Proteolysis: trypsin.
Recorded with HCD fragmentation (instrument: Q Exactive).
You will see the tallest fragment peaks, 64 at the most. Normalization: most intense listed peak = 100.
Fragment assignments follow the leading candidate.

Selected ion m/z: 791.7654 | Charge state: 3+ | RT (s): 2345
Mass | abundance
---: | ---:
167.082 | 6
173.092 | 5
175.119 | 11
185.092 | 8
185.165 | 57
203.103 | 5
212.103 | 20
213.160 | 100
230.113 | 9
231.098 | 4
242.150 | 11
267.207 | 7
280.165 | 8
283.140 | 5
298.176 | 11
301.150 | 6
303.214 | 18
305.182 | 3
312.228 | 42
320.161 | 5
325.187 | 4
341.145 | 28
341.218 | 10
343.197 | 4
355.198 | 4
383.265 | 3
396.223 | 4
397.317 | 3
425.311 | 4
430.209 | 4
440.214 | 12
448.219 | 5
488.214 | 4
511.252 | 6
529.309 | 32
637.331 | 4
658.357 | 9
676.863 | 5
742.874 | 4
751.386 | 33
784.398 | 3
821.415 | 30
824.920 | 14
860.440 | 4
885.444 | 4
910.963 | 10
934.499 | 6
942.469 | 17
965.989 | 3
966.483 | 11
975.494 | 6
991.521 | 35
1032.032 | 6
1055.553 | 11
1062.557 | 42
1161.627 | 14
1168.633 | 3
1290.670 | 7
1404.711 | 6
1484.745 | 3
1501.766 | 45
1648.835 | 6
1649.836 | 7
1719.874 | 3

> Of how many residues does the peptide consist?
The peptide has 21 residues.

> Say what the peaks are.
175.119  y1+
303.214  y2+
529.309  y4+
658.357  y5+
821.415  y6+
934.499  y7+
991.521  y8+
1062.557  y9+
1161.627  y10+
1290.670  y11+
1404.711  y12+
1501.766  y13+
751.386  y13++
1648.835  y14+
824.920  y14++
1719.874  y15+
860.440  y15++
910.963  y16++
213.160  b2+
312.228  b3+
425.311  b4+
637.331  y11-NH3++
1484.745  y13-NH3+
742.874  y13-NH3++
965.989  y17-H2O++
966.483  y17-NH3++
185.165  a2+
397.317  a4+
173.092  int(TA)
212.103  int(PN)
230.113  int(QT)
242.150  int(IQ)
283.140  int(QTA-H2O)
301.150  int(QTA)
320.161  int(TAF)
325.187  int(IQT-H2O)
341.145  int(PNE)
341.218  int(VIQ)
343.197  int(IQT)
355.198  int(PEK)
430.209  int(AFPN)
440.214  int(PNEV)
448.219  int(QTAF)
488.214  int(FPNE)
511.252  int(PNEVA)
1649.836  y14+ 13C

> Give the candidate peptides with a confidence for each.
VLVIQTAFPNEVAGIYEPEKR - 0.99
Probable second peptide in the scan: TEPSIIGTFGFQTGK (2+), giving b2+ 231.098, y3+ 305.182, y7+ 784.398, y8+ 885.444, y9+ 942.469, y10+ 1055.553, y11+ 1168.633